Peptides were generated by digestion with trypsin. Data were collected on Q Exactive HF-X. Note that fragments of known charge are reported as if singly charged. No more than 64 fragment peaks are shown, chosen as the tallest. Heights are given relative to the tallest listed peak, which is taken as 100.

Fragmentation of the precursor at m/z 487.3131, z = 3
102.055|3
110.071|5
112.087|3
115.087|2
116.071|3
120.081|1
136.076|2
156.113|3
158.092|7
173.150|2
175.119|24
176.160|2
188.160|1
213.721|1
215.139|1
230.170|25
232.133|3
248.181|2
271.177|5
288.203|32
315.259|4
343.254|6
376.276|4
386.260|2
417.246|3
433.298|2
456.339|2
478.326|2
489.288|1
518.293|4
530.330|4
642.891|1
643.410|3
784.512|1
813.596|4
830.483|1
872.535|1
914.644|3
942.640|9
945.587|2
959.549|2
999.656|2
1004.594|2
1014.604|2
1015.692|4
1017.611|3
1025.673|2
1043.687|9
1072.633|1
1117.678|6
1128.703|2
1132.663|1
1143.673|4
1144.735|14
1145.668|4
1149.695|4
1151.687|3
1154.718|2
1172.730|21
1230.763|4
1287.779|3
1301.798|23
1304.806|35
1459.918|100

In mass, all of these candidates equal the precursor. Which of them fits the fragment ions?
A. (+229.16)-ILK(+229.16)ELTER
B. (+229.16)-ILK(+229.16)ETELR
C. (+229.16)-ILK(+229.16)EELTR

B
The counts of b and y ions that match are 9 for A, 13 for B and 9 for C.

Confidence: 99%
Assignments: 102.055 -> E immonium, 112.087 -> R-NH3 immonium, 158.092 -> y1-NH3+, 175.119 -> y1+, 230.170 -> whole tag, 271.177 -> y2-NH3+, 288.203 -> y2+, 315.259 -> a1+, 343.254 -> b1+, 417.246 -> y3+, 456.339 -> b2+, 518.293 -> y4+, 643.410 -> b7++, 813.596 -> b3+, 914.644 -> a4+, 942.640 -> b4+, 1004.594 -> y6+, 1015.692 -> a5+, 1025.673 -> b5-H2O+, 1043.687 -> b5+, 1117.678 -> y7+, 1144.735 -> a6+, 1154.718 -> b6-H2O+, 1172.730 -> b6+, 1459.918 -> prec+